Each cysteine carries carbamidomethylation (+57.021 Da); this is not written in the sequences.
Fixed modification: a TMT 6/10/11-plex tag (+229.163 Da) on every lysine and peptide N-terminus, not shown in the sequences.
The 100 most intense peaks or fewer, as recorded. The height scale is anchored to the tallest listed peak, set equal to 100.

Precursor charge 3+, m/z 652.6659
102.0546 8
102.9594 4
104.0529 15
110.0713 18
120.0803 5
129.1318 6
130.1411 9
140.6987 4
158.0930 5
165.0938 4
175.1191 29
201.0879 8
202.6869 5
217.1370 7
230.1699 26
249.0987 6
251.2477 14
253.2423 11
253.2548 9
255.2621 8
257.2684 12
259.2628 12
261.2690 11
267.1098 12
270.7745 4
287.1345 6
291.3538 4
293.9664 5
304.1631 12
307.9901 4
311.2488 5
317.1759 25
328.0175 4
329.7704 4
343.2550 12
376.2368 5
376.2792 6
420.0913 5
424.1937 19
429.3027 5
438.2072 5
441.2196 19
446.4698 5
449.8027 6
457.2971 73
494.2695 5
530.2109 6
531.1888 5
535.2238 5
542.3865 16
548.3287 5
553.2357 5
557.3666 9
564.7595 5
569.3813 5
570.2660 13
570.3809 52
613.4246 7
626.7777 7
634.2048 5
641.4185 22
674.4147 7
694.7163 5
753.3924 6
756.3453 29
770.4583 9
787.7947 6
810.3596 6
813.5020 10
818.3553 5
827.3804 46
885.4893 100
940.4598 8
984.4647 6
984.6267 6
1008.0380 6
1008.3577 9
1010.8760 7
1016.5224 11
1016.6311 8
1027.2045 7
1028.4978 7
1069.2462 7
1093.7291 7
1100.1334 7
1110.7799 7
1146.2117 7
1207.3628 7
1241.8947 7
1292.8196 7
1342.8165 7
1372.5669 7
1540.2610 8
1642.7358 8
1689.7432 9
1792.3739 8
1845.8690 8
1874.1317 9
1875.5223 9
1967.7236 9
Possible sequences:
- INLAEDMLAWEHER - 99%
Mods: only the fixed ones; Molecular formula: C83[13C]4H135N22[15N]O26S; Matched intensity: 56%; Cleavages seen: 13 of 13; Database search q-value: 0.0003; From protein: Nicalin (MGAL_10B066072, A0A8B6BPE2); Position in protein: 367-380; Neutral mass: 1954.976 Da; Residues whose order the peaks leave open: none
Fragment assignments: 885.4893 -> b6; 457.2971 -> b2; 570.3809 -> b3; 827.3804 -> y6; 756.3453 -> y5; 175.1191 -> y1; 230.1699 -> whole tag; 641.4185 -> b4; 441.2196 -> y3; 424.1937 -> y3-NH3; 110.0713 -> imm. H; 542.3865 -> a3; 104.0529 -> imm. M; 570.2660 -> y4; 343.2550 -> b1; 304.1631 -> y2; 267.1098 -> int. EH; 1016.5224 -> b7; 130.1411 -> reporter ion; 770.4583 -> b5; 940.4598 -> y7; 201.0879 -> int. AE; 102.0546 -> imm. E; 613.4246 -> a4; 129.1318 -> reporter ion; 287.1345 -> y2-NH3; 810.3596 -> y6-NH3; 249.0987 -> int. EH-H2O; 158.0930 -> y1-NH3; 429.3027 -> a2; 553.2357 -> y4-NH3

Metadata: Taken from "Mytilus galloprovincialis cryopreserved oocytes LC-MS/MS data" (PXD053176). Biological source: Mytilus galloprovincialis. Experimental condition: material: oocytes; multiplexed conditions: seawater control, DMSO 1.5 M, ethylene glycol 1.5 M, each cryoprotectant with flash freezing or monitored slow freezing; fraction: 4. Proteins were subjected to digestion with trypsin. Mass spectrometer: LTQ Orbitrap Elite.